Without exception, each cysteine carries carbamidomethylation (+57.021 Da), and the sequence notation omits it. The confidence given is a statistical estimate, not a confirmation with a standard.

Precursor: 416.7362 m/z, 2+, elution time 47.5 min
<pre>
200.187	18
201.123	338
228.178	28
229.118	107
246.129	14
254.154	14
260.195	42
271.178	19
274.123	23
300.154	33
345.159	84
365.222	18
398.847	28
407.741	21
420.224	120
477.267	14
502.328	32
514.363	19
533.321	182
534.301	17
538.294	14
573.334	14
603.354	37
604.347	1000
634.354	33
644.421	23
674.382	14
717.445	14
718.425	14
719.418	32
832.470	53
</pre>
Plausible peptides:
- DLAICIK - highly likely, 95%
PTMs: only the fixed ones
Elemental formula: C36H65N9O11S
Calculated mass: 831.4524 Da
Error: +6.5 ppm
Intensity explained: 80%
Bond coverage: 5 of 6
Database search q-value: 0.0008
Neutral mass: 831.458 Da
Peak labels:
201.123 → a2
229.118 → b2
260.195 → y2
274.123 → int. IC
300.154 → b3
345.159 → int. AIC
420.224 → y3
533.321 → y4
604.347 → y5
717.445 → y6

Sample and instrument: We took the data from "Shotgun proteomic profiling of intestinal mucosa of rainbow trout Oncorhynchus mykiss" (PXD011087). organism=Oncorhynchus mykiss. The digest was prepared with trypsin. Measurements were performed with TripleTOF 5600 as the instrument.